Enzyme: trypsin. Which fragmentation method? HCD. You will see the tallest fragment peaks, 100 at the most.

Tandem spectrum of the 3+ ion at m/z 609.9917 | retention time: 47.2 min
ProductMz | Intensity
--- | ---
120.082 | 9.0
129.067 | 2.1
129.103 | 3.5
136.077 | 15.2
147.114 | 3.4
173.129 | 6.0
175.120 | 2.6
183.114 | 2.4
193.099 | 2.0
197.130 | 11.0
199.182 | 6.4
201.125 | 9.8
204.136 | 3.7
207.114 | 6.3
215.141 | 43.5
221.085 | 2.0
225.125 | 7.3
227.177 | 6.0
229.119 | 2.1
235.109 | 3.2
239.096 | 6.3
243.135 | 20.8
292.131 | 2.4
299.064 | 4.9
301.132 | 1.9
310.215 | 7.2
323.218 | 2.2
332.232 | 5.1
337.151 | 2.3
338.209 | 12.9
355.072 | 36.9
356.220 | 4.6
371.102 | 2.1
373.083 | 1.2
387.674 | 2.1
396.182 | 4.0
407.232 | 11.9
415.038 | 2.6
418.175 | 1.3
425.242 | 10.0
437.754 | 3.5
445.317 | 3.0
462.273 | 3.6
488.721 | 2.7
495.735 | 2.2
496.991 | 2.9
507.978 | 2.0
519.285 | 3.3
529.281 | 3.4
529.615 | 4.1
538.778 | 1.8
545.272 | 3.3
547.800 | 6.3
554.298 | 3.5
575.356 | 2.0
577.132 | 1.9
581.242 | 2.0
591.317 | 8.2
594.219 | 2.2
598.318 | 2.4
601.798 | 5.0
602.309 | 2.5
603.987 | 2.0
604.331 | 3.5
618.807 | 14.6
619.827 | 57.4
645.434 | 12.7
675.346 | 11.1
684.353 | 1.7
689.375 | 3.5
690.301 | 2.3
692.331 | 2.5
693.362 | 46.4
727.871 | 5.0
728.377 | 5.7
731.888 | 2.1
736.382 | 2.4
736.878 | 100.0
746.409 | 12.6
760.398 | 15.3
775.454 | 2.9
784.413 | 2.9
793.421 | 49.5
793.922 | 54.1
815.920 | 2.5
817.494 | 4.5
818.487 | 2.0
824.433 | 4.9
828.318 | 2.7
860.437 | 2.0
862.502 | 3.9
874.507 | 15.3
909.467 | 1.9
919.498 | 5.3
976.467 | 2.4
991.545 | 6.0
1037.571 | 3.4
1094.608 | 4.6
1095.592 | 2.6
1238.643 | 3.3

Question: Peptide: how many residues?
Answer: 18 residues long.

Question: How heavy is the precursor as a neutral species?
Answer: Taking the proton mass 1.00728 off the m/z and then multiplying by 3 gives 1826.953 Da.

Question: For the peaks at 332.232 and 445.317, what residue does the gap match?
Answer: gap=113.085; residue=leucine or isoleucine (L/I); residue mass=113.084

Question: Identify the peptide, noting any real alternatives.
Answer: EIISFGSGYGGN[+0.9840]SLLGKK - 99%

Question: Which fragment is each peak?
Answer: 147.114 is y1, 332.232 is y3, 445.317 is y4, 645.434 is y6, 323.218 is y6++, 874.507 is y9, 437.754 is y9++, 1037.571 is y10, 519.285 is y10++, 547.800 is y11++, 591.317 is y12++, 1238.643 is y13, 619.827 is y13++, 693.362 is y14++, 736.878 is y15++, 793.421 is y16++, 529.281 is y16+++, 243.135 is b2, 356.220 is b3, 129.103 is y1-H2O, 684.353 is y14-H2O++, 727.871 is y15-H2O++, 784.413 is y16-H2O++, 225.125 is b2-H2O, 338.209 is b3-H2O, 425.242 is b4-H2O, 215.141 is a2, 603.987 is parent-H2O+++, 173.129 is int. IS-CO, 183.114 is int. IS-H2O, 199.182 is int. II-CO, 201.125 is int. IS, 207.114 is int. SF-CO, 227.177 is int. II, 235.109 is int. SF, 292.131 is int. SFG, 120.082 is immonium F, 136.077 is immonium Y, 529.615 is y16+++ isotope, 728.377 is y15-H2O++ isotope, 793.922 is y16++ isotope